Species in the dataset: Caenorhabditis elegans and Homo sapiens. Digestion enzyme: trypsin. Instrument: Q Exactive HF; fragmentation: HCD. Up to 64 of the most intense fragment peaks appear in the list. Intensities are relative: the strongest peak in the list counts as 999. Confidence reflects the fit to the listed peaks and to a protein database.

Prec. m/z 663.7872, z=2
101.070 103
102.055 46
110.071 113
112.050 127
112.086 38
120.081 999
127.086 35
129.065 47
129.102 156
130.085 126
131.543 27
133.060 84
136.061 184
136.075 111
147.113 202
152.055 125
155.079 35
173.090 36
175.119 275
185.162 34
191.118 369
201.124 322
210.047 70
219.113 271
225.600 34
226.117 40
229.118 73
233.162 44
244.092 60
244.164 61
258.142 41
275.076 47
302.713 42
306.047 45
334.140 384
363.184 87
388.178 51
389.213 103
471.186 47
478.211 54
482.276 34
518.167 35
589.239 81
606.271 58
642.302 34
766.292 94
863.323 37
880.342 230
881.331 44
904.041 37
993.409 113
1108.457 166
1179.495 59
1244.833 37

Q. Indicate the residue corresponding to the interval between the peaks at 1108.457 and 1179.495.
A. The peaks are 71.038 apart, matching alanine (A) with residue mass 71.037.

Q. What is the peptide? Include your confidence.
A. FADINC[+57.0215]QDSEK - very high

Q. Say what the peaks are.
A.
* 101.070 = imm Q
* 102.055 = imm E
* 120.081 = imm F
* 129.102 = y1-H2O
* 130.085 = y1-NH3
* 147.113 = y1
* 191.118 = a2
* 201.124 = internal DI-CO
* 219.113 = b2
* 229.118 = internal DI
* 244.092 = internal QD
* 258.142 = y2-H2O
* 334.140 = b3
* 363.184 = y3
* 478.211 = y4
* 518.167 = internal NC[+57.0215]QD
* 589.239 = y5-NH3
* 606.271 = y5
* 766.292 = y6
* 863.323 = y7-NH3
* 880.342 = y7
* 1108.457 = y9
* 1179.495 = y10

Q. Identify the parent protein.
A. KAP NTPase domain-containing protein (kdin-1, A0A061AD72, Caenorhabditis elegans), residues 318 to 328.

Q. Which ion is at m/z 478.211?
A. The annotation at m/z 478.211 is y4, which stands for the last 4 residues (DSEK), charge 1+.

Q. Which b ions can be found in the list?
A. b2 and b3.

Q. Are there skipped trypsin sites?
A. No.